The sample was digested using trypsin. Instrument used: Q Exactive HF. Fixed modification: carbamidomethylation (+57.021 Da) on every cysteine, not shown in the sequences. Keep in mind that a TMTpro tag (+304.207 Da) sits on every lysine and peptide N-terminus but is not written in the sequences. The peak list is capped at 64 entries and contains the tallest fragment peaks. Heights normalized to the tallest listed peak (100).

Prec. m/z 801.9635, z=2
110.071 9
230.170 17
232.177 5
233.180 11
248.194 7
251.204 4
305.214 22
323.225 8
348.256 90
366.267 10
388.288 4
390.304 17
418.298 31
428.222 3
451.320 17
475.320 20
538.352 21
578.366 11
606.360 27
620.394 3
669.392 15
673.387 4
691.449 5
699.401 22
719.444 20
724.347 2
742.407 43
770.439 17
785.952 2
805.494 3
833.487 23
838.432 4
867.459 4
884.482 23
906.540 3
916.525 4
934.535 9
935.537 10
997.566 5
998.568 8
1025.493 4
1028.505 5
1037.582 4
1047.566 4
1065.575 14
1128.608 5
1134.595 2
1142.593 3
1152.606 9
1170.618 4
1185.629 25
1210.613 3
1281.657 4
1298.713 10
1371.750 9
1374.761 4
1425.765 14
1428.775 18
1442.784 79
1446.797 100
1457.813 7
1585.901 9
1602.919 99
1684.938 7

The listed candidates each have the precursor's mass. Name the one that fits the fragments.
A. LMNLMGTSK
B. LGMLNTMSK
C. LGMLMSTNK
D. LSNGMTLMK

Answer: B

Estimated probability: 0.99
Peak annotations:
| m/z | ion |
|---|---|
| 305.214 | intact tag |
| 390.304 | a1+ |
| 418.298 | b1+ |
| 451.320 | y1+ |
| 475.320 | b2+ |
| 538.352 | y2+ |
| 578.366 | a3+ |
| 606.360 | b3+ |
| 669.392 | y3+ |
| 691.449 | a4+ |
| 719.444 | b4+ |
| 770.439 | y4+ |
| 805.494 | a5+ |
| 833.487 | b5+ |
| 867.459 | y5-NH3+ |
| 884.482 | y5+ |
| 906.540 | a6+ |
| 916.525 | b6-H2O+ |
| 934.535 | b6+ |
| 935.537 | b6+ isotope |
| 997.566 | y6+ |
| 1037.582 | a7+ |
| 1047.566 | b7-H2O+ |
| 1065.575 | b7+ |
| 1128.608 | y7+ |
| 1134.595 | b8-H2O+ |
| 1152.606 | b8+ |
| 1185.629 | y8+ |
| 1602.919 | prec+ |